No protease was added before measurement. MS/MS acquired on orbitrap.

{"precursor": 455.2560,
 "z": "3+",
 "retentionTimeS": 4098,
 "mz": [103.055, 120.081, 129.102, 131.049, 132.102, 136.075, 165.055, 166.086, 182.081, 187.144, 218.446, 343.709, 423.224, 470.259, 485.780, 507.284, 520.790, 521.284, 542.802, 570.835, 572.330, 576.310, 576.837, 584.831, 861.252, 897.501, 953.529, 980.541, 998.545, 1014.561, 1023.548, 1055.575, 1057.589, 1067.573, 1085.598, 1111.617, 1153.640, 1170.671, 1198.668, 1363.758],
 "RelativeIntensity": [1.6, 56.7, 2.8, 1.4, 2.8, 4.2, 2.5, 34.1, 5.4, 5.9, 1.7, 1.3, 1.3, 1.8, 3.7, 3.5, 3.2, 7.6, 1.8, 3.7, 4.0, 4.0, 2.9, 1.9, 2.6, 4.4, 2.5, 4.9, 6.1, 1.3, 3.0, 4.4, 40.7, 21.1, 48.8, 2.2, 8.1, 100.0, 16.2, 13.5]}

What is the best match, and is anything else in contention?
RYLRPPNTSLF (0.98)

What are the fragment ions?
imm F 120.081; imm Y 136.075; y1 166.086; b5(2+) 343.709; b4-NH3 572.330; b7 897.501; b8-H2O 980.541; b8 998.545; a9 1057.589; b9-H2O 1067.573; b9 1085.598; a10 1170.671; b10 1198.668

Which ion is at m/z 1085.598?
The peak at m/z 1085.598 is assigned to b9, which represents the first 9 residues (RYLRPPNTS), charge 1+.

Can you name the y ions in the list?
y1.

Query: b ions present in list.
b5, b7, b8, b9 and b10.

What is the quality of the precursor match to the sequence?
A theoretical m/z of 455.2542 puts the error at +3.9 ppm.